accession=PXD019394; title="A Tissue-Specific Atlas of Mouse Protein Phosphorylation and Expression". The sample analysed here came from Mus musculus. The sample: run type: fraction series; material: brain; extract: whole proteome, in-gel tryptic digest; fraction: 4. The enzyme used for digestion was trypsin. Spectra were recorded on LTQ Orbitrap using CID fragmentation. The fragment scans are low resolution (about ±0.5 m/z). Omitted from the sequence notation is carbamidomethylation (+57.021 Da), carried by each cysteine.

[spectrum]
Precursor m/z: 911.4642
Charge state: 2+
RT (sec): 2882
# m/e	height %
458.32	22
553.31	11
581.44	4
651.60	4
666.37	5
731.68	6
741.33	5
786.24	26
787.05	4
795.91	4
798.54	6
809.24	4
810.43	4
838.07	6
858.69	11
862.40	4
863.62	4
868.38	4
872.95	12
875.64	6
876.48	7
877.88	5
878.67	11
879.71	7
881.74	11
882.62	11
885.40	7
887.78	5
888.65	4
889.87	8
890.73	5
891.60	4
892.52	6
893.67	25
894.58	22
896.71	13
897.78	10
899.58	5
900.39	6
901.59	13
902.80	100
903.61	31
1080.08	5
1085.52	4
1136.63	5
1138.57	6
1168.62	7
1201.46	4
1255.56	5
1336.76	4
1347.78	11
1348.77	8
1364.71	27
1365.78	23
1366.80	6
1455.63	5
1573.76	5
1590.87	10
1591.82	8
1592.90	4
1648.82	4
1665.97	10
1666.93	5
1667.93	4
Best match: RPLLSSPSWGGPEPEGR (high, 99%)
Elemental formula: C80H124N24O25; Calculated mass: 1820.9169 Da; Intensity explained: 43%; Backbone bonds with an ion: 9 of 16; Protein: Arf-GAP with GTPase, ANK repeat and PH domain-containing protein 2 (Agap2, Q3UHD9); Position in protein: 142-158; Neutral mass: 1820.914 Da; Order not shown by the fragments: P2-L3, L4-S5, P7-W9, P12-E13, P14-E15, G16-R17
Fragment annotation: y4 at 458.32; y6-H2O at 666.37; y7 at 741.33; y8 at 798.54; precursor-H2O++ at 902.80; b11 at 1138.57; y11 at 1168.62; y12 at 1255.56; a13 at 1336.76; b13-NH3 at 1347.78; b13-NH3 isotope at 1348.77; b13 at 1364.71; b13 isotope at 1365.78; y14 at 1455.63; b15-NH3 at 1573.76; b15 at 1590.87; b15 isotope at 1591.82; y16-NH3 at 1648.82; y16 at 1665.97; y16 isotope at 1666.93